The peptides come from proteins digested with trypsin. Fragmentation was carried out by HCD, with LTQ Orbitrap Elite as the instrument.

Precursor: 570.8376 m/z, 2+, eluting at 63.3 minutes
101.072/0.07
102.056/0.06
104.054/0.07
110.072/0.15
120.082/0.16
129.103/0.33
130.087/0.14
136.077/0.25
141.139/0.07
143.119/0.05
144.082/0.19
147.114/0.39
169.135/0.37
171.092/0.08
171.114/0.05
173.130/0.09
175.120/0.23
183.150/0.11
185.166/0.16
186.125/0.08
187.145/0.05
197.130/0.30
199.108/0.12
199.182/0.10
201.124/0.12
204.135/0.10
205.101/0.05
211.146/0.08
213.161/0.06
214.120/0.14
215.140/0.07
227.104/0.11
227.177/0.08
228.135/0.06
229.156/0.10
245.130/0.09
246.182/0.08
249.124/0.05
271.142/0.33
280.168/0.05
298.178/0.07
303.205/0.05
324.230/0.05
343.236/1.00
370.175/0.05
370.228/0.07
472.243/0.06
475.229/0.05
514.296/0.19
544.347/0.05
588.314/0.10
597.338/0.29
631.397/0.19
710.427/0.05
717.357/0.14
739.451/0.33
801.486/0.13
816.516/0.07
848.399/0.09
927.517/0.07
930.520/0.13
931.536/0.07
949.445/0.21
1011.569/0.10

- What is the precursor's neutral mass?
  First m/z − 1.00728, then × 2: 1139.661 Da.

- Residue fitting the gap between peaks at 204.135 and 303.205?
  Between the peaks lies a gap of 99.070, matching valine (V), for which the residue mass is 99.068.

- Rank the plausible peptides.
  LPEGTVLQVGK
Assignment confidence: confident
Not ruled out: none

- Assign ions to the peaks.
  y1 (147.114), y2 (204.135), y3 (303.205), y5 (544.347), y8 (801.486), y10^2 (514.296), b2 (211.146), y1-H2O (129.103), y1-NH3 (130.087), y2-H2O (186.125), a2 (183.150), imm Q (101.072), imm E (102.056)

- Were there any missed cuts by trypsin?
  No.

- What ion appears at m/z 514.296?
  m/z 514.296 is assigned as y10^2, that is, the last 10 residues (PEGTVLQVGK), charge 2+.